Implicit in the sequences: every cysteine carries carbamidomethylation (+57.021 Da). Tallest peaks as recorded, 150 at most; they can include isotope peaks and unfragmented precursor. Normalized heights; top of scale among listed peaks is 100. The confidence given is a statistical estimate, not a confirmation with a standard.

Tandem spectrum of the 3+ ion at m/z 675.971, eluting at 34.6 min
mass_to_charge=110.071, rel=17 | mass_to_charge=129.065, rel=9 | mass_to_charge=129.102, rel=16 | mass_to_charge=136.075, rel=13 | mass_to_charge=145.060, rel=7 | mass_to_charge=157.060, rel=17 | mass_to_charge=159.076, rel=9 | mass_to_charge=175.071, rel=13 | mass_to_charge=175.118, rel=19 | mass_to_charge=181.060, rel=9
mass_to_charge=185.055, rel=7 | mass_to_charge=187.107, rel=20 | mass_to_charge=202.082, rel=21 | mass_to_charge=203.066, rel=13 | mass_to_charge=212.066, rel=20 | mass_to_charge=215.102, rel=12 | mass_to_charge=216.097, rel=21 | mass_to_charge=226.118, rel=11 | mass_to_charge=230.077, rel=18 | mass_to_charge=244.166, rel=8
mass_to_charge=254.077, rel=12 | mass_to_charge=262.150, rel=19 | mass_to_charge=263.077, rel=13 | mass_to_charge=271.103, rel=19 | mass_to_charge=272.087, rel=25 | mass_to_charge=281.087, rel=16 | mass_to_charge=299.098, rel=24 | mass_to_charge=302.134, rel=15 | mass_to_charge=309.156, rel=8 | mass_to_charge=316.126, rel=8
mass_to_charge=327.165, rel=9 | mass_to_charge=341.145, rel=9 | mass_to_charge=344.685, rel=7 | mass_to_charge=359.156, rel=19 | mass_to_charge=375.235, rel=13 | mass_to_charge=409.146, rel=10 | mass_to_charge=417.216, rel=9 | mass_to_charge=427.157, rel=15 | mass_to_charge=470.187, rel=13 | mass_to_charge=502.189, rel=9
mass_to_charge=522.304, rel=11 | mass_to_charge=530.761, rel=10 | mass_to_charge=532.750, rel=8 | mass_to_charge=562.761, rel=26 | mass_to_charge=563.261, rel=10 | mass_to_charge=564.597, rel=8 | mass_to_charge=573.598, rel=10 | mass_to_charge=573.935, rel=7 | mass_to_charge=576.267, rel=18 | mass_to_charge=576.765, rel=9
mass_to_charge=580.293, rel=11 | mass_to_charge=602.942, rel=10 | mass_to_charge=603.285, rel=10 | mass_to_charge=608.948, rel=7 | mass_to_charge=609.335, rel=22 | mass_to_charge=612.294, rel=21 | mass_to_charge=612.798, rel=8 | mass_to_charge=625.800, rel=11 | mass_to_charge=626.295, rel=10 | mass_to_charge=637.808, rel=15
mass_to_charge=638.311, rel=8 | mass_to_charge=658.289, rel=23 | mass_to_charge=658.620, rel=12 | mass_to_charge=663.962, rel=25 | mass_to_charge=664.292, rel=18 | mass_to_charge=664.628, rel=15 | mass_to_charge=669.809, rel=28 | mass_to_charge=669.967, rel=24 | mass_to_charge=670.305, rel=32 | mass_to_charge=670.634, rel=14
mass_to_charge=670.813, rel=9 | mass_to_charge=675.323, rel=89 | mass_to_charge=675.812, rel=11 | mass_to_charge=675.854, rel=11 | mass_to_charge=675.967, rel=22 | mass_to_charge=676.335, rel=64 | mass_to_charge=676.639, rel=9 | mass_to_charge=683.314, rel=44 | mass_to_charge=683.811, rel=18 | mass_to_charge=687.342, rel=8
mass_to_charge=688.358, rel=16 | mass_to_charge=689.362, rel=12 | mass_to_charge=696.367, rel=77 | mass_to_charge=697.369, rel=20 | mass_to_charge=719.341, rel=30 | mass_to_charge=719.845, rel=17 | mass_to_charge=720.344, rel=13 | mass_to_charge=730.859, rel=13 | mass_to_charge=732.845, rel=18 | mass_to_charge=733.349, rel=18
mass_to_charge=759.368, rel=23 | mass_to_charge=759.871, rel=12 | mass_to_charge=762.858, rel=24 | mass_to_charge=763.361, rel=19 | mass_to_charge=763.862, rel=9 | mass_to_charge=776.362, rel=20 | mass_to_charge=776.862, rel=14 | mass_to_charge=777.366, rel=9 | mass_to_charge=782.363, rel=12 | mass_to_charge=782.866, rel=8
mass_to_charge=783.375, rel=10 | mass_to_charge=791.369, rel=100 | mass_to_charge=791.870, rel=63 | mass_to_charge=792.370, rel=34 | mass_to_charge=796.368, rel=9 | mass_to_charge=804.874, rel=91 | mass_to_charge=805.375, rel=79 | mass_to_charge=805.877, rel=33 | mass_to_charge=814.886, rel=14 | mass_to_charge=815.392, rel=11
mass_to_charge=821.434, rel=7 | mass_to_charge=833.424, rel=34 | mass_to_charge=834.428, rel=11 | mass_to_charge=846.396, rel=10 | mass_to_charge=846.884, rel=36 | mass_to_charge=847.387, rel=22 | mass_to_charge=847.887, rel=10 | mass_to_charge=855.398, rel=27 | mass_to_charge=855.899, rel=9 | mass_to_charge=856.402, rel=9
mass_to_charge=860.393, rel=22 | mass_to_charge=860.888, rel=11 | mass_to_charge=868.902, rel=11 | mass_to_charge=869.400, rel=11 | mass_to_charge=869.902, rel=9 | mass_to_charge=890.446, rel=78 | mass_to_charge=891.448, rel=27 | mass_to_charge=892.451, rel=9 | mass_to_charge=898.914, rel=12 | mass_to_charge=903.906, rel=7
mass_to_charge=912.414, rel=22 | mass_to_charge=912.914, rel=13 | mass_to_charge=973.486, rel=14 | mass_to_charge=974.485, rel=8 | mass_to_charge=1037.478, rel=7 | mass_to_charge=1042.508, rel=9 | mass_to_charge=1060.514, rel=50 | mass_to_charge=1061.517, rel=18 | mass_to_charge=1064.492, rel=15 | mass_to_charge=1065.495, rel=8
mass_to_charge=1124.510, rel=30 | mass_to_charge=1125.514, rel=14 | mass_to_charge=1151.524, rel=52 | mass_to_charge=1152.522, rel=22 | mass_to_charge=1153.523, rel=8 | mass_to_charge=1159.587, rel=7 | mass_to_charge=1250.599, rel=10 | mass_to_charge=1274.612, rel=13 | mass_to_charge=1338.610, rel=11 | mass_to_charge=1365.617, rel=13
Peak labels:
mz,ion
175.12,y1+ +R
262.15,y2+ +S
375.24,y3+ +I
522.30,y4+ +F
609.34,y5+ +S
696.37,y6+ +S
833.42,y7+ +H
417.22,y7++
890.45,y8+ +G
1037.48,y9+ +M(+15.99)
1124.51,y10+ +S
562.76,y10++
612.29,y11++ +V
1338.61,y12+ +D
669.81,y12++
719.34,y13++ +V
762.86,y14++ +S
791.37,y15++ +G
855.40,y16++ +Q
898.91,y17++ +S
230.08,b2+ +(+27.99)-NS
502.19,b5+ +SQG
973.49,y9-CH4SO+
1060.51,y10-CH4SO+
530.76,y10-CH4SO++
1159.59,y11-CH4SO+
580.29,y11-CH4SO++
603.29,y11-H2O++
1274.61,y12-CH4SO+
637.81,y12-CH4SO++
687.34,y13-CH4SO++
730.86,y14-CH4SO++
759.37,y15-CH4SO++
782.36,y15-H2O++
846.40,y16-H2O++
846.88,y16-NH3++
212.07,b2-H2O+
299.10,b3-H2O+
427.16,b4-H2O+
202.08,a2+
669.97,p-H2O+++
675.97,p+++
145.06,int GS
157.06,int SS-H2O
175.07,int SS
187.11,int SV
215.10,int VD
216.10,int SQ
302.13,int SVD
359.16,int GSVD
110.07,H immonium
563.26,y10++ M+1
612.80,y11++ M+1
638.31,y12-CH4SO++ M+1
670.31,p-H2O+++ M+1
670.63,p-H2O+++ M+2
697.37,y6+ M+1
719.85,y13++ M+1
720.34,y13++ M+2
759.87,y15-CH4SO++ M+1
763.36,y14++ M+1
763.86,y14++ M+2
782.87,y15-H2O++ M+1
783.38,y15-H2O++ M+2
791.87,y15++ M+1
792.37,y15++ M+2
834.43,y7+ M+1
847.39,y16-NH3++ M+1
847.89,y16-NH3++ M+2
855.90,y16++ M+1
856.40,y16++ M+2
891.45,y8+ M+1
892.45,y8+ M+2
974.49,y9-CH4SO+ M+1
1061.52,y10-CH4SO+ M+1
1125.51,y10+ M+1
Sequence: (+27.99)-NSSQGSVDVSM(+15.99)GHSSFISR
Confidence in the match: 85%
Not ruled out: none in contention
Molecular formula: C81H128N26O33S; Monoisotopic mass: 2024.8858 Da; Species: Homo sapiens; Residues whose order the peaks leave open: N1-S2

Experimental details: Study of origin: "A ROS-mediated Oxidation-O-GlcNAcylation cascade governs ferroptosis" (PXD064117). Taxonomy: Homo sapiens. Conditions of this sample: material: immunoprecipitated FOXK2 protein; extract: FOXK2 immunoprecipitation, S-Trap digest. Protein digestion was performed with trypsin. Spectra from Orbitrap Fusion Lumos, fragmentation method HCD.